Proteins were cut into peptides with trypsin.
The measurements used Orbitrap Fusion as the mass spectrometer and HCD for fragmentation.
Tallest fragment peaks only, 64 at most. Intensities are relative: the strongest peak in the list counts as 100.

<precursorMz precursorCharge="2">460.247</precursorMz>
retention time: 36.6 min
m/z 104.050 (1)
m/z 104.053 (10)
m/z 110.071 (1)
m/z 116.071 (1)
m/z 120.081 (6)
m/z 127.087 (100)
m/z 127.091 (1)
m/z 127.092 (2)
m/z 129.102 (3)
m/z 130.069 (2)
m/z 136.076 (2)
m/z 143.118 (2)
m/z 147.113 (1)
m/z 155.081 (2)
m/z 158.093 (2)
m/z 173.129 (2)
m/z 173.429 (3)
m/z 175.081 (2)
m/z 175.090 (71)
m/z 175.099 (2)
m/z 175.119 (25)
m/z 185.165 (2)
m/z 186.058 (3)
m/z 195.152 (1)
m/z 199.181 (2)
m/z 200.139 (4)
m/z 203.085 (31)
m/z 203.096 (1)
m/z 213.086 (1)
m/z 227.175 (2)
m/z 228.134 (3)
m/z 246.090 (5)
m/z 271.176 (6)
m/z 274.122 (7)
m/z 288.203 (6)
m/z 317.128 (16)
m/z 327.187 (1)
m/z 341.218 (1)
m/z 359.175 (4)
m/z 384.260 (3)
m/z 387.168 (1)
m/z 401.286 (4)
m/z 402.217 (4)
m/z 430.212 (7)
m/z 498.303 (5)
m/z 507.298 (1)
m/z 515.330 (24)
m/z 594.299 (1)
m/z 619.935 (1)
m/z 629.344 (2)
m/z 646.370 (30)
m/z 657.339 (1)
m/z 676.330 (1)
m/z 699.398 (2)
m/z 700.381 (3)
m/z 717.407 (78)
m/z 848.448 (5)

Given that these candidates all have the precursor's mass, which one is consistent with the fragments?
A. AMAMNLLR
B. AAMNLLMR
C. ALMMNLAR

Candidate A. Totals of matched b and y ions: 9 for A, 4 for B and 2 for C.

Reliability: 0.99
Matched peaks:
m/z 175.119: y1
m/z 288.203: y2
m/z 401.286: y3
m/z 515.330: y4
m/z 646.370: y5
m/z 717.407: y6
m/z 848.448: y7
m/z 203.085: b2
m/z 274.122: b3
m/z 158.093: y1-NH3
m/z 271.176: y2-NH3
m/z 384.260: y3-NH3
m/z 498.303: y4-NH3
m/z 629.344: y5-NH3
m/z 700.381: y6-NH3
m/z 175.090: a2
m/z 199.181: internal LL-CO
m/z 200.139: internal NL-CO
m/z 227.175: internal LL
m/z 228.134: internal NL
m/z 246.090: internal MN
m/z 317.128: internal AMN
m/z 341.218: internal NLL
m/z 359.175: internal MNL
m/z 430.212: internal AMNL
m/z 104.053: imm. M